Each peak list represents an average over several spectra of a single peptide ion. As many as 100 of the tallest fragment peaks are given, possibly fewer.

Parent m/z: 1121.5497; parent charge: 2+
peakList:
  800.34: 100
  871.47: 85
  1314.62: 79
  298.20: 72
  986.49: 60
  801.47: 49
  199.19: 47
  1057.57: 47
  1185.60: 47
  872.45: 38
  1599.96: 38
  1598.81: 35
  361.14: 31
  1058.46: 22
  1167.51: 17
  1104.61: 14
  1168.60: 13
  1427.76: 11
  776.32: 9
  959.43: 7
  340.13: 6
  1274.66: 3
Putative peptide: VVVMSQGNIEQADAPDQVWR
Reliability: very strong, 99%
Alternative assignments: none found
Modified residues: none | Elemental formula: C96H152N28O32S | Share of listed intensity explained: 91% | Bonds covered: 10 of 19 | Organism: Escherichia coli
Assignments:
199.19	b2
298.20	b3
361.14	y2
800.34	y6
801.47	y6 M+1
871.47	y7
872.45	y7 M+1
986.49	y8
1057.57	y9 or b10
1167.51	b11-H2O or y10-H2O
1185.60	y10
1314.62	y11
1427.76	y12
1598.81	y14
1599.96	y14 M+1

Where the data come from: The biological source of the sample is Escherichia coli. Which fragmentation method? HCD. Fragment tolerance: 0.5 m/z.